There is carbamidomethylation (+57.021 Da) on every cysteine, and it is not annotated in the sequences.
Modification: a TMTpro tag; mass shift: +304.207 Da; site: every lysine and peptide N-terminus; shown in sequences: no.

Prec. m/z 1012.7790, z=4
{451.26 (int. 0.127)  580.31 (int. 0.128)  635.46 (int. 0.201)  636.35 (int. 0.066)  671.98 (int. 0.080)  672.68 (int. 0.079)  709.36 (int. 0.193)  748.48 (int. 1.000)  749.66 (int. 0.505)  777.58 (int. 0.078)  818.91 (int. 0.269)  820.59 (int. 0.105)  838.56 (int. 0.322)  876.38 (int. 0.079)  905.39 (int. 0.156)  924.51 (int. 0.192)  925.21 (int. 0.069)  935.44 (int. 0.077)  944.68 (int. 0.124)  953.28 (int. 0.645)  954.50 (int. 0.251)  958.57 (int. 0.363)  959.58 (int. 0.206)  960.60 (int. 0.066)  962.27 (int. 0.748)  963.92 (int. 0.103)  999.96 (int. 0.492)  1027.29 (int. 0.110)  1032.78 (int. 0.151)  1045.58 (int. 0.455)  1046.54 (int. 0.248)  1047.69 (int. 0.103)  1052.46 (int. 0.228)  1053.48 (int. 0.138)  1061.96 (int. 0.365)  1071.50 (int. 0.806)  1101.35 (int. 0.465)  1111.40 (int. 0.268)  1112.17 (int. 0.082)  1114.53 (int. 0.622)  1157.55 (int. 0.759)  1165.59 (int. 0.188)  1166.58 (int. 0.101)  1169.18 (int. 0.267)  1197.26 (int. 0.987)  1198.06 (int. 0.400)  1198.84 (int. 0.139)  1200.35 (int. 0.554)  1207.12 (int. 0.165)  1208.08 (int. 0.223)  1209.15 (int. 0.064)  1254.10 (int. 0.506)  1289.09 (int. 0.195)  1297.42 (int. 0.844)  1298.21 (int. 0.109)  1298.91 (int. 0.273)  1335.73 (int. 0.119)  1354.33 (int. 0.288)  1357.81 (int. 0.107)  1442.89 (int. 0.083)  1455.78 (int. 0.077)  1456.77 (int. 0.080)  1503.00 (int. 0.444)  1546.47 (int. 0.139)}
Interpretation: CGLLPISPEALSLGDVAYHDYHGILVDEEEK 0.99
Modifications: only the fixed ones | Chemical formula: C169[13C]14H285N39[15N]4O57S | Mass error: +1.8 ppm | Matched intensity: 55% | Cleavages seen: 22 of 30 | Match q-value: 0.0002 | Organism: Mus musculus | Precursor neutral mass: 4047.087 Da | Residues whose order the peaks leave open: C1-L3, P5-I6, P8-A10, G14-D15, A17-Y18, Y21-H22
Fragment ions:
b4: 748.48
y18^2: 1197.26
y20^2: 1297.42
y5: 953.28
y19^2: 1254.10
b4+i: 749.66
b17^2 or b25^3: 999.96
b7: 1045.58
y15^2: 1061.96
b6: 958.57
y4: 838.56
y16^2: 1111.40
b7+i: 1046.54
y6: 1052.46
b6+i: 959.58
b3: 635.46
b21^2 or y20-NH3^2: 1289.09
y3: 709.36
b23^3: 924.51
y7: 1165.59
b20^2: 1207.12
b22^3 or b15-H2O^2: 905.39
b26^3: 1032.78
y6+i: 1053.48
y2: 580.31
y1: 451.26
y13^2: 944.68
y9: 1335.73
y7+i: 1166.58
b10^2: 671.98
y12^2: 876.38
y5-H2O: 935.44
b3+i: 636.35

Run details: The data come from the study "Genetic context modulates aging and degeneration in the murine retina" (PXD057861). This sample is of Mus musculus origin. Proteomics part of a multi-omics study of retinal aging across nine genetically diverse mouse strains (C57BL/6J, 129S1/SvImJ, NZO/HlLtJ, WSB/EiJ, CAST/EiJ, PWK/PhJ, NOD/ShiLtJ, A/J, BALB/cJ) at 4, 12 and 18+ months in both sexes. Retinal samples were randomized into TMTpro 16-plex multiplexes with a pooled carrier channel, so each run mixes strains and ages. Sample conditions: material: retina; mixed conditions: nine mouse strains at 4, 12 and 18 months, both sexes, plus pooled carrier channel. The sample was digested using trypsin. Instrument = Orbitrap Eclipse; fragmentation = CID. Fragments were measured at unit resolution, so match them within 0.5 m/z.